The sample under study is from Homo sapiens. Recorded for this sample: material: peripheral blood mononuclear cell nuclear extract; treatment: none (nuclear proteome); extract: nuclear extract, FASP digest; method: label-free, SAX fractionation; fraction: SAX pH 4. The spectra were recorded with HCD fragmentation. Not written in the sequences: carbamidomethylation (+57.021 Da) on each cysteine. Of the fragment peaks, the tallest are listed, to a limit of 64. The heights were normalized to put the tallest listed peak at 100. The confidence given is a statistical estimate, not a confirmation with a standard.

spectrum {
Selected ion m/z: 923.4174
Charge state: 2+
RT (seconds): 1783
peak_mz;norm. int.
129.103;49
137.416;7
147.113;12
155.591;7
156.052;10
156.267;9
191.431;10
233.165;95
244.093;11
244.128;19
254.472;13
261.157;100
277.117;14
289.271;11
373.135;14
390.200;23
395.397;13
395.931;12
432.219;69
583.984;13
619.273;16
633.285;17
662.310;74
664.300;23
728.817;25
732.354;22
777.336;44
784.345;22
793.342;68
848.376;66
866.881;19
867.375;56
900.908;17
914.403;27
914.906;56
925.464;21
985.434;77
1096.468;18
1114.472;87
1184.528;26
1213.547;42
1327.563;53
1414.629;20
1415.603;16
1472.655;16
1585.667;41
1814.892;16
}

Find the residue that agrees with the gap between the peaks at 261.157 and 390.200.
Here the gap is 129.043, a match for glutamate (E) with its residue mass of 129.043.

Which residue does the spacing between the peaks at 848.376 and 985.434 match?
They sit 137.058 apart, and that matches histidine (H) (residue mass 137.059).

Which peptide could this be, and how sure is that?
IFEENVEHADTEGNNK, 99%

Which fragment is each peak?
129.103: y1-H2O
147.113: y1
233.165: a2
244.093: internal EN
244.128: y2-NH3
261.157: b2
277.117: internal FE
373.135: internal EEN
390.200: b3
432.219: y4
633.285: b5
662.310: y6
664.300: y12^2
728.817: y13^2
732.354: b6
777.336: y7
784.345: b14-H2O^2
793.342: b14^2
848.376: y8
866.881: y15^2
914.403: precursor-H2O^2
914.906: precursor-NH3^2
985.434: y9
1096.468: y10-H2O
1114.472: y10
1184.528: b10
1213.547: y11
1327.563: y12
1414.629: b12
1585.667: b14

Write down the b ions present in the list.
b2, b3, b5, b6, b10, b12 and b14.

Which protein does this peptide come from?
General transcription factor 3C polypeptide 6 (GTF3C6, Q969F1), residues 75 to 90.

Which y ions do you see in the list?
y1, y4, y6, y7, y8, y9, y10, y11, y12, y13 and y15.

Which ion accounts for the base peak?
The annotation at m/z 261.157 is b2, which stands for the first 2 residues (IF), charge 1+.